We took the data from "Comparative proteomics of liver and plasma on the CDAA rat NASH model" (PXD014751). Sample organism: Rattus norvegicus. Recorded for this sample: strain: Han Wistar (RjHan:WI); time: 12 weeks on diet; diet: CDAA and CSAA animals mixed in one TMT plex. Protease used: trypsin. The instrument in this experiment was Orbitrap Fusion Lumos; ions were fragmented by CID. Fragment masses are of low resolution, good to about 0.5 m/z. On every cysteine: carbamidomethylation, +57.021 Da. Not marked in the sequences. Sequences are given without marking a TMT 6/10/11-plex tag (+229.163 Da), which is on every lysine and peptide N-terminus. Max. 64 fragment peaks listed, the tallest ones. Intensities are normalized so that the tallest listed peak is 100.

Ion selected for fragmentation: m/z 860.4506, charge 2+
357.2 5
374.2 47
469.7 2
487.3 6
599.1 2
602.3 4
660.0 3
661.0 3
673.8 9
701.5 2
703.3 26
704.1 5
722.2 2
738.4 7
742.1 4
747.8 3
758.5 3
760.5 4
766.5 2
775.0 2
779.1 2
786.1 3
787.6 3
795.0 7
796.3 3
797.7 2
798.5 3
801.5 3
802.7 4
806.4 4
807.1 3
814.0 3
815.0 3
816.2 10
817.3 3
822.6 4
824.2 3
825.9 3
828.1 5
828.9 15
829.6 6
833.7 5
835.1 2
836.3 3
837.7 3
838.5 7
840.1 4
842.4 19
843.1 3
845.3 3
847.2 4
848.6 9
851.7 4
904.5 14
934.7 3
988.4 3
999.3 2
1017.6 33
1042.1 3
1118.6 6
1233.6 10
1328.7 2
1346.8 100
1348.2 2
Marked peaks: 1346.8 b12+ or y14+, 374.2 b2+ or y4+, 1017.6 b9+, 703.3 y7+, 904.5 b8+, 1233.6 b11+, 487.3 y5+, 1118.6 b10+, 704.1 y7+ 13C, 602.3 y6+, 798.5 y8-H2O+, 988.4 y10+
Top hit: SGVSTATAITDIPSGN
Confidence: firm
Mods: only the fixed ones
Chemical formula: C69[13C]4H123N18[15N]O28
Bond coverage: 5 of 15
Protein match: Coronin-1B (Coro1b, O89046)
Order not fixed by the main ion series: S1-A6, T7-A8, I12-N16